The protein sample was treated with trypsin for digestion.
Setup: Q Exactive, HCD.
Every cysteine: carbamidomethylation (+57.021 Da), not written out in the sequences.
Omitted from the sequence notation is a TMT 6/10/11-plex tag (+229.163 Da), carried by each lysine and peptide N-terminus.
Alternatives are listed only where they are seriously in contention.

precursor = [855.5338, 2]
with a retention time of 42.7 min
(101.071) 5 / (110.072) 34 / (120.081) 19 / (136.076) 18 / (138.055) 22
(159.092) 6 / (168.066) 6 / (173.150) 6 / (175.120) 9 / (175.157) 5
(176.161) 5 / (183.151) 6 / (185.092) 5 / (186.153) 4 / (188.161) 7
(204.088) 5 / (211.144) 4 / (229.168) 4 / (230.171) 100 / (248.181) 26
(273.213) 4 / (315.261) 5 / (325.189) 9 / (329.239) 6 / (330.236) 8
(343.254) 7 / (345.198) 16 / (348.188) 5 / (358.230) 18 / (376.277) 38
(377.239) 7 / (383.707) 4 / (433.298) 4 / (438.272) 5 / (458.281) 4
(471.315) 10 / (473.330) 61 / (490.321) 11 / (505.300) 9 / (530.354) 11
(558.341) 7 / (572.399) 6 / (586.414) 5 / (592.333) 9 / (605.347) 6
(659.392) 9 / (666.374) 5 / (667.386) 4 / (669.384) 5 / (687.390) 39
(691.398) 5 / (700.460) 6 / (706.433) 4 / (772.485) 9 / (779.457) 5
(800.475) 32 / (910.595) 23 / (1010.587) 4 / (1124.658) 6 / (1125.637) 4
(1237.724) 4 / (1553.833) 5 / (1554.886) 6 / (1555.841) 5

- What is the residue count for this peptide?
  The peptide has 11 residues.

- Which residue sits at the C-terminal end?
  K, that is, lysine.

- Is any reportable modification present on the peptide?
  None.

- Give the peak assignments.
  230.171: tag ion
473.330: y2
687.390: b4
376.277: y1
800.475: b5
910.595: y6
358.230: b1
530.354: a3
471.315: b2
325.189: PLN internal
659.392: a4
772.485: a5
330.236: a1
1124.658: b8
700.460: y4
669.384: b4-H2O
438.272: IPLN internal
586.414: y3
101.071: Imm-Q

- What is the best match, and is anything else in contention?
  QLSEIPLNLPK
Estimated probability: 99%
Other possibilities: none in contention

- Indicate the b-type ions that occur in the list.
  b1, b2, b4, b5 and b8.